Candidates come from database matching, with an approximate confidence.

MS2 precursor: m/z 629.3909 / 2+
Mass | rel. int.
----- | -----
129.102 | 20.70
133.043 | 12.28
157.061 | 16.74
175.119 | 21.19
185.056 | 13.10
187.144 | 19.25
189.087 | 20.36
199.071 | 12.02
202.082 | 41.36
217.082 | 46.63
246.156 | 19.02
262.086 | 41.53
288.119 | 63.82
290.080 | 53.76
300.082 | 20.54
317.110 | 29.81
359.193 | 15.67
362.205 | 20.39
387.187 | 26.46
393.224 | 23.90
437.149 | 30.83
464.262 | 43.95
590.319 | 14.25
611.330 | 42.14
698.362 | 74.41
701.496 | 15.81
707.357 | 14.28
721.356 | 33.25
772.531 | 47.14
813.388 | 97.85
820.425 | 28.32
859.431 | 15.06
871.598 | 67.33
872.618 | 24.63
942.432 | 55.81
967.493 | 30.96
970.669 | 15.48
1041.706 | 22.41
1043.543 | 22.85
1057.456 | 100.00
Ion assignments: y6 = 701.496, y7 +A = 772.531, y8 +V = 871.598, y9 +V = 970.669, y10 +A = 1041.706, b2 +SE = 217.082, b3 +A = 288.119, b4 +V = 387.187, y1-H2O = 129.102, b2-H2O = 199.071, a2 = 189.087, a4 = 359.193
Likeliest peptide: SEAVVAVLLTKK, probability 90%
Modified residues: none
Formula: C57H104N14O17
Theoretical neutral mass: 1256.7704 Da
Error: -2.5 ppm
Bond coverage: 5 of 11
Protein's organism: Mus musculus
Neutral mass: 1256.767 Da
Looks chimeric with: SNDEDSFAFAR (2+), giving y1 = 175.119, b2 = 202.082, y2 = 246.156, b3 = 317.110, y3 = 393.224, y4 = 464.262, y5 = 611.330, y6 = 698.362, y7 = 813.388, y8 = 942.432, y9 = 1057.456

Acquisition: The biological source of the sample is Mus musculus. The sample: material: liver; time: adult; extract: 80S ribosome (monosome) proteins. The protein sample was treated with trypsin for digestion. Spectra were recorded on Orbitrap Fusion Lumos using HCD fragmentation.